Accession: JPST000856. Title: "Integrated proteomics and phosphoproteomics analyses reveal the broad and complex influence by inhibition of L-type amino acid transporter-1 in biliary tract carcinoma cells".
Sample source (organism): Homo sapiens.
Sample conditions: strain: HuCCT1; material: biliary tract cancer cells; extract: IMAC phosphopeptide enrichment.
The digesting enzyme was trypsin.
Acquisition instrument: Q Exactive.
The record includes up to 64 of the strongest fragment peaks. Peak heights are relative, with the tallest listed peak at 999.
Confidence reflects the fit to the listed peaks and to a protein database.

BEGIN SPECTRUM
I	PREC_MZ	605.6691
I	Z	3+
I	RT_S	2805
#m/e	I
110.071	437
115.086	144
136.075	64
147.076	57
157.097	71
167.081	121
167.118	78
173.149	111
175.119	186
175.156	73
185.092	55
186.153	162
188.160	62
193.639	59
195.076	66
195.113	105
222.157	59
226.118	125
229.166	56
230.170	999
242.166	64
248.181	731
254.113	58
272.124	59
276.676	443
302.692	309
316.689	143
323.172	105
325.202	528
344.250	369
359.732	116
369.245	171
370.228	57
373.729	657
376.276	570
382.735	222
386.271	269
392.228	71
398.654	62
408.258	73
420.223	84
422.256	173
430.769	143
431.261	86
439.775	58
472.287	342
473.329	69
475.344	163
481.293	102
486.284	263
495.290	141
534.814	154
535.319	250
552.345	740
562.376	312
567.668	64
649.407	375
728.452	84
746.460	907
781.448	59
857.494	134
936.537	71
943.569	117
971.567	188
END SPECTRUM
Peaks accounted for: 376.276 y(1); 475.344 y(2); 562.376 y(3); 649.407 y(4); 746.460 y(5); 971.567 y(7); 534.814 y(8)(2+); 386.271 b(1); 193.639 b(1)(2+); 242.166 b(2)(2+); 728.452 y(5)-H2O; 857.494 y(6)-NH3; 552.345 b(3)-H3PO4; 276.676 b(3)-H3PO4(2+); 422.256 b(6)-H3PO4(2+); 157.097 int(PS-CO); 167.081 int(PS-H2O); 167.118 int(PP-CO); 185.092 int(PS); 195.113 int(PP); 226.118 int(PQ); 254.113 int(PSS-H2O); 272.124 int(PSS); 323.172 int(PPQ); 420.223 int(PPPQ); 230.170 whole tag
Possible peptides: {"(+229.16)-RPS(+79.97)PPPQPSSVK(+229.16)": 0.99}
Mods: a TMT 6/10/11-plex tag on the N-terminus, phosphorylation on S3 and a TMT 6/10/11-plex tag on K12
Precursor mass error: -0.1 ppm
Precursor neutral mass: 1813.985 Da
Residues whose order the peaks leave open: S3-P4, P6-Q7